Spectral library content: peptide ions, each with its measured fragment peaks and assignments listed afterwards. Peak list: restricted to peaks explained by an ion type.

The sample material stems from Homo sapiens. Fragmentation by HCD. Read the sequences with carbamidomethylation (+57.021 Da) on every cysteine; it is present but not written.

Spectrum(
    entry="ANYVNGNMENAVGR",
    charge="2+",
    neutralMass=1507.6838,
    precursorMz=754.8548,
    masses=[1323.606, 1160.555, 1061.486, 947.437, 776.371, 645.332, 516.289, 402.249, 349.153, 331.211, 232.141, 186.088, 136.076],
    heights=[874, 4478, 10000, 5352, 834, 2827, 2708, 918, 7188, 817, 3464, 6768, 1522],
    ann=["y12+", "y11+", "y10+", "y9+", "y7+", "y6+", "y5+", "y4+", "b3+", "y3+", "y2+", "b2+", "immonium Y"]
)
Reliability: near certain, 99%

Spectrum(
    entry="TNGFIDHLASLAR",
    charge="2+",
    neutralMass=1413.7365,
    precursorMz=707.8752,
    masses=[1199.649, 995.562, 898.446, 882.483, 767.457, 630.394, 517.311, 446.273, 420.188, 402.180, 392.193, 273.120, 216.098, 201.123, 175.119, 120.081],
    heights=[1379, 4929, 1198, 10000, 5688, 4529, 5513, 3601, 3711, 766, 1608, 3833, 2998, 939, 2573, 1642],
    ann=["y11+", "y9+", "b8+", "y8+", "y7+", "y6+", "y5+", "y4+", "b4+", "b4-H2O+", "a4+", "b3+", "b2+", "internal SL", "y1+", "immonium F"]
)
Reliability: near certain, 99%